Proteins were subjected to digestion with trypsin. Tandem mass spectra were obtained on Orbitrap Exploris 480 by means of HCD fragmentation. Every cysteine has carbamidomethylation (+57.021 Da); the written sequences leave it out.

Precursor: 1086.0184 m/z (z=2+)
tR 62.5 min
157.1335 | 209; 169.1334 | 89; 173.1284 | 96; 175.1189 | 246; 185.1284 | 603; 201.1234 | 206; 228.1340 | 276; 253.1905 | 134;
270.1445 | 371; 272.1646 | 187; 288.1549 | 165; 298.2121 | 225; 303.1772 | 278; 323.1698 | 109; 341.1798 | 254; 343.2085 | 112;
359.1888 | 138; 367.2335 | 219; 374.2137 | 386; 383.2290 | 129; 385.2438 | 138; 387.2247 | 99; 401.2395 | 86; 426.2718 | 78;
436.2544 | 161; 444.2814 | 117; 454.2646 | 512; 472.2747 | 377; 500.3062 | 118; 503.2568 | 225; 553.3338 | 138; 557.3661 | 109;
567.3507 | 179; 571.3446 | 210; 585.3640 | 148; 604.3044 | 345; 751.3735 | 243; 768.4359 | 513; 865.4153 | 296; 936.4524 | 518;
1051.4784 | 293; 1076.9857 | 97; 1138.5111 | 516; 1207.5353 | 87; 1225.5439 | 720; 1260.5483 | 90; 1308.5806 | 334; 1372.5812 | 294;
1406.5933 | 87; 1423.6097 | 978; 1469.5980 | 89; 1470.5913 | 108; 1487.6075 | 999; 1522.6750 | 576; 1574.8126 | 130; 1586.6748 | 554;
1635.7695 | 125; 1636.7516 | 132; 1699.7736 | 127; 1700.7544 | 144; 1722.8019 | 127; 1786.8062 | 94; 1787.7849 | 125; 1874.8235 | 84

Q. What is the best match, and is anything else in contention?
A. IALSSLVDM(ox)SSDANFTEAGAR (confidence 99%)

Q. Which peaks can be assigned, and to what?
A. [(175.12, "y1"), (303.18, "y3"), (374.21, "y4"), (503.26, "y5"), (604.30, "y6"), (751.37, "y7"), (865.42, "y8"), (936.45, "y9"), (1051.48, "y10"), (1138.51, "y11"), (1225.54, "y12"), (1372.58, "y13"), (1487.61, "y14"), (1586.67, "y15"), (185.13, "b2"), (298.21, "b3"), (385.24, "b4"), (472.27, "b5"), (585.36, "b6"), (1207.54, "y12-H2O"), (1308.58, "y13-CH4SO"), (1423.61, "y14-CH4SO"), (1469.60, "y14-H2O"), (1470.59, "y14-NH3"), (1522.68, "y15-CH4SO"), (1635.77, "y16-CH4SO"), (1722.80, "y17-CH4SO"), (367.23, "b4-H2O"), (454.26, "b5-H2O"), (567.35, "b6-H2O"), (157.13, "a2"), (444.28, "a5"), (557.37, "a6"), (173.13, "int. LS-CO"), (201.12, "int. LS"), (270.14, "int. LSS-H2O"), (288.15, "int. LSS"), (387.22, "int. SSLV"), (401.24, "int. LSSL")]

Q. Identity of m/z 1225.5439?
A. At m/z 1225.5439 the ion is y12, which denotes the last 12 residues (SSDANFTEAGAR), charge 1+.

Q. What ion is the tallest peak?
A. The annotation at m/z 1487.6075 is y14, which stands for the last 14 residues (DMSSDANFTEAGAR), charge 1+.